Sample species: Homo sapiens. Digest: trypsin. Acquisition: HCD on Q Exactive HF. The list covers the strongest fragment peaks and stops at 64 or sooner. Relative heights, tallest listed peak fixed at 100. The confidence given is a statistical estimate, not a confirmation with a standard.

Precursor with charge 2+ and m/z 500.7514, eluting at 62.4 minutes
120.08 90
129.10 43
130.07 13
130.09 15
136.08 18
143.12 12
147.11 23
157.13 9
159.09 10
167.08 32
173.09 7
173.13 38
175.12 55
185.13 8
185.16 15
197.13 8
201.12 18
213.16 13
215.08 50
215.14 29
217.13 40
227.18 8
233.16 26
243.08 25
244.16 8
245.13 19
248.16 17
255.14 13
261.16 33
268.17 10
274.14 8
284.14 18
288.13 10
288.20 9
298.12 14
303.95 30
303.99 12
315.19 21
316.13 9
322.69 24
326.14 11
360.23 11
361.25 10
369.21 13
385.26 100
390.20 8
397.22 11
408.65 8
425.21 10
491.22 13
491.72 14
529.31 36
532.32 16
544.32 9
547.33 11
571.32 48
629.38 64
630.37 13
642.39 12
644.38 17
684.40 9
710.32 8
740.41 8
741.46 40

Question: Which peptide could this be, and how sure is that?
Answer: {"(pyro)-QMEPFPLR": "99%"}

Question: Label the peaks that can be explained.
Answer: y3 = 385.26 | imm F = 120.08 | y5 = 629.38 | y1 = 175.12 | a2 = 215.08 | b2 = 243.08 | y5^2 = 315.19 | y4 = 532.32 | y2 = 288.20 | y6-18 = 740.41

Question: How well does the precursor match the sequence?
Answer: Computed m/z 500.7497, giving +3.5 ppm error.

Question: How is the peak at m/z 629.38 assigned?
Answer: At m/z 629.38 the ion is y5, which denotes the last 5 residues (PFPLR), charge 1+.

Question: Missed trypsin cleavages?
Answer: Zero.

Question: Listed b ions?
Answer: b2.